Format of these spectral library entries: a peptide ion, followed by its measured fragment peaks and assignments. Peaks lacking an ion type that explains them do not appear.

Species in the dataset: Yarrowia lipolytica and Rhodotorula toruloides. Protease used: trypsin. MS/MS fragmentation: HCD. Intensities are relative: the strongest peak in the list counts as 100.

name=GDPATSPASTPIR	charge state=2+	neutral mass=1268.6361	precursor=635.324
MZ	RelativeIntensity (%)	assignment
741.424	100	y7
549.300	70	y11++
929.502	60	y9
828.456	49	y8
540.295	38	y11-H2O++
1000.543	17	y10
169.096	14	internal PA
442.191	12	b5
529.224	12	b6
270.143	11	internal PAT
511.211	10	b6-H2O
252.133	10	internal PAT-H2O
141.101	10	internal PA-CO
341.144	9	b4
357.175	9	internal PATS
270.106	7	b3
385.253	7	y3
644.371	6	y6
1097.591	6	y11
486.304	4	y4
424.188	4	b5-H2O
175.117	4	y1
313.151	3	a4
371.211	3	y7++
Estimated confidence: 99%

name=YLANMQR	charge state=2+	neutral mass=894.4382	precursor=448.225
MZ	RelativeIntensity (%)	assignment
619.298	100	y5
136.075	58	immonium Y
249.160	57	a2
732.381	22	y6
548.260	19	y4
277.154	14	b2
175.119	7	y1
602.272	5	y5-NH3
434.218	5	y3
303.177	3	y2
286.151	2	y2-NH3
417.196	2	y3-NH3
158.092	2	y1-NH3
531.233	2	y4-NH3
366.691	1	y6++
348.189	1	b3
Estimated confidence: 99%

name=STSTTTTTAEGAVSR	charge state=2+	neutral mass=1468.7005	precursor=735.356
MZ	RelativeIntensity (%)	assignment
992.501	100	y10
891.449	96	y9
790.404	78	y8
689.355	65	y7
1093.544	64	y11
618.318	41	y6
489.277	36	y5
1281.628	30	y13
460.202	27	b5-H2O
1194.594	26	y12
189.086	25	b2
262.150	23	y2
359.152	22	b4-H2O
258.107	20	b3-H2O
171.075	9	b2-H2O
Estimated confidence: 99%

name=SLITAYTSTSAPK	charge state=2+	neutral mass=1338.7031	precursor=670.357
MZ	RelativeIntensity (%)	assignment
1026.507	100	y10
854.423	60	y8
925.461	51	y9
201.122	39	b2
173.127	38	a2
691.361	29	y7
1139.590	24	y11
244.164	14	y2
314.206	13	b3
215.138	11	internal IT
590.314	10	y6
468.280	10	b5-H2O
415.254	8	b4
661.348	8	precursor-H2O++
187.143	7	internal IT-CO
397.245	6	b4-H2O
561.295	5	y11-H2O++
503.281	5	y5
315.202	4	y3
570.300	4	y11++
147.112	4	y1
136.074	4	immonium Y
197.128	3	internal IT-H2O
402.235	3	y4
1096.546	3	b11
486.291	3	b5
226.154	3	y2-H2O
907.450	2	y9-H2O
1121.572	2	y11-H2O
129.101	2	y1-H2O
513.756	2	y10++
Estimated confidence: 99%